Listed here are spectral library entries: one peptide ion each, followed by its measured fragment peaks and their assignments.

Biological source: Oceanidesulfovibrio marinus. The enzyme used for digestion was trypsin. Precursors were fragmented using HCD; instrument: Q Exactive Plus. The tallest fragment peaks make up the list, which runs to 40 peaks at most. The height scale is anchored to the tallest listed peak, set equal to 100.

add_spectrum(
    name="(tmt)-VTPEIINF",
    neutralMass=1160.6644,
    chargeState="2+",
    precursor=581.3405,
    mzs=[656.381,769.466,120.081,136.076,263.102,376.275,430.286,230.170,280.129,166.086,246.076,159.091,741.470,882.550,228.134,221.092,329.238,762.434,833.471,566.836,628.387,558.763,234.123,670.417,329.149,548.317,489.360,200.070,791.966,262.119,245.092,547.343,220.879,598.339,227.102,701.379,167.055,357.067,816.445,183.149],
    intensities=[100,97,77,64,35,35,31,29,29,24,24,20,19,17,16,15,13,11,11,11,9,9,8,8,8,7,7,7,7,7,7,6,6,6,6,6,6,6,6,6],
    label=["b4","b5","Imm-F","","y2-17","","b2","tag ion","y2","y1","","","a5","b6","internal IN","","b1","","","","a4","","","","","","","","","y2-18","","","","","internal PE","","","","",""]
)
Assignment confidence: very high